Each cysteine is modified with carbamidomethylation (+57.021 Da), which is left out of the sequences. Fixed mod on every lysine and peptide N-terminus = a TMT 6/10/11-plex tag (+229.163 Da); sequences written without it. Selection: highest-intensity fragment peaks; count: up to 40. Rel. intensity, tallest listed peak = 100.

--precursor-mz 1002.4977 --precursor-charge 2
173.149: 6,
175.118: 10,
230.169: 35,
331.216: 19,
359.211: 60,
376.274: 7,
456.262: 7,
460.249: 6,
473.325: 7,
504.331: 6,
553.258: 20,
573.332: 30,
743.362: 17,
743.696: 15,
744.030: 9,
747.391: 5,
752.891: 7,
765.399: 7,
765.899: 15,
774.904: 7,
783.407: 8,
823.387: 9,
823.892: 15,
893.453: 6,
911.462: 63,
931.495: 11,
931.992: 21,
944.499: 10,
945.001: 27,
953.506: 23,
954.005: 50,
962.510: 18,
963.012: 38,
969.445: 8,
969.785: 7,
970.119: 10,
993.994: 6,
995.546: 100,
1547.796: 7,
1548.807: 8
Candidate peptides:
1) EPPSSTT(+79.97)PPIDITPSR	very low, 30%
2) EPPS(+79.97)STTPPIDITPSR	very low, 25%
3) EPPSS(+79.97)TTPPIDITPSR	very low, 20%
4) EPPSST(+79.97)TPPIDITPSR	very low, 10%
The fragments leave the site open.
Source protein: Vasculin-like protein 1 (gpbp1l1, A0AC58JVC1)
Protein positions: 307-322
Marked peaks for the first candidate:
y1	175.118
intact tag	230.169
a1	331.216
b1	359.211
b2	456.262
y4	460.249
y5	573.332
y15²⁺	823.387
y15²⁺ 13C	823.892
b7-H3PO4	911.462
parent-H3PO4²⁺	953.506
parent-H3PO4²⁺ 13C	954.005
y9	995.546
b13-H3PO4	1547.796
b13-H3PO4 13C	1548.807

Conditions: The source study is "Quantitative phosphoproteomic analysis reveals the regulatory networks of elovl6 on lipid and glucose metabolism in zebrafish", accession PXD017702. The sample was prepared from Danio rerio. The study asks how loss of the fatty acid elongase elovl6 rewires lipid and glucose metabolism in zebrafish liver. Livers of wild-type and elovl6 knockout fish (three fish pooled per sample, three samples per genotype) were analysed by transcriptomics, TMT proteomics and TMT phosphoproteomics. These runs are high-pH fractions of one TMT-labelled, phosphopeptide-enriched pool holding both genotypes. Recorded for this sample: material: liver; extract: IMAC phosphopeptide enrichment; tmt mix: wild type and elovl6 knockout livers. For digestion, trypsin was used. The measurements used Q Exactive Plus as the mass spectrometer and HCD for fragmentation.